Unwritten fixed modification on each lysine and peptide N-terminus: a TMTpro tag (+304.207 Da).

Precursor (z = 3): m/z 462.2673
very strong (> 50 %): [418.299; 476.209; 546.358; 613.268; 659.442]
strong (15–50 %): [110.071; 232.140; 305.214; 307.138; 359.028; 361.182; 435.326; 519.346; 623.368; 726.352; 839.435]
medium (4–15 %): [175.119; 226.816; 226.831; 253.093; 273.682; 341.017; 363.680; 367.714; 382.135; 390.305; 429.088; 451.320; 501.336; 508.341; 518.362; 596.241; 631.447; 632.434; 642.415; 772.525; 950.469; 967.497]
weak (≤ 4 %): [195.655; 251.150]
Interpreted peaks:
110.071: Imm-H
175.119: y1
232.140: y2
251.150: int(LH)
253.093: int(HD)
305.214: whole tag
307.138: y5(2+)
361.182: y3
363.680: y6(2+)
382.135: int(HDE)
390.305: a1
418.299: b1
476.209: y4
518.362: a2
546.358: b2
596.241: y5-17
613.268: y5
631.447: a3
642.415: b3-17
659.442: b3
726.352: y6
772.525: b4
839.435: y7
950.469: y8-17
967.497: y8
Assignment: LQLLHDEGR, 99%
PTMs: only the fixed ones | Formula: C54[13C]7H102N16[15N]2O18 | Calculated mass: 1383.7795 Da | Mass error: +0.4 ppm | Measured neutral mass: 1383.780 Da

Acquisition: Enzyme used for proteolysis: trypsin. Source instrument: Orbitrap Fusion Lumos.